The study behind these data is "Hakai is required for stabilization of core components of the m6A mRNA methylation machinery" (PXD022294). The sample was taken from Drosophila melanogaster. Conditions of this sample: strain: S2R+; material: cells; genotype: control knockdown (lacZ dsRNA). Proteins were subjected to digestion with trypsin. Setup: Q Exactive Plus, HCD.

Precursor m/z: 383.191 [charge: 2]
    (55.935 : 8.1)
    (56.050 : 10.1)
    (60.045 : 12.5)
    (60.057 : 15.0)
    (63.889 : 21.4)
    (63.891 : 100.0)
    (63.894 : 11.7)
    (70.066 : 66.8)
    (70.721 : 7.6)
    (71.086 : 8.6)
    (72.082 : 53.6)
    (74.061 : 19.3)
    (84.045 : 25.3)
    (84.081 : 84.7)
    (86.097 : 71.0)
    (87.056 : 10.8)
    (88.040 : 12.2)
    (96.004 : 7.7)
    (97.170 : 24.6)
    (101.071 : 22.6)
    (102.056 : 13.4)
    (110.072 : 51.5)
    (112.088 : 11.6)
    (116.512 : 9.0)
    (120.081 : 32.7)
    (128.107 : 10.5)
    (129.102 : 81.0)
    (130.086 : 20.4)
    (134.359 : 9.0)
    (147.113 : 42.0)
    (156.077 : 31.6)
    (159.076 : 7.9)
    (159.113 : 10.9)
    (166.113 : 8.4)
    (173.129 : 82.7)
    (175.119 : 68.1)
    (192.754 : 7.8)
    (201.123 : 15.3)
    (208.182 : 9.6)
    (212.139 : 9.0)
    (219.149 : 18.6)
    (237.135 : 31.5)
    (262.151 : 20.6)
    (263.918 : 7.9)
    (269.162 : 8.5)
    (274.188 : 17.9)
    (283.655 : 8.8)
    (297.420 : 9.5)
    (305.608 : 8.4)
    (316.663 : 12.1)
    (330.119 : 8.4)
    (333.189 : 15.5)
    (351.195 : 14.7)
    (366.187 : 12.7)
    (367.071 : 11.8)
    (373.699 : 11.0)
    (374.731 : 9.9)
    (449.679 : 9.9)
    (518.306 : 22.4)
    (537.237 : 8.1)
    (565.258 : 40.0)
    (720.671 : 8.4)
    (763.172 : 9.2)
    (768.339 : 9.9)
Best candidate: SISTDSR
Probability correct: 70%
Also possible: none close
Observed mass: 764.367 Da
Fragment matches: 175.12 = y1+; 262.15 = y2+; 565.26 = y5+; 201.12 = b2+; 60.05 = a1+; 173.13 = a2+; 74.06 = T immonium; 86.10 = L/I immonium; 88.04 = D immonium; 112.09 = R-NH3 immonium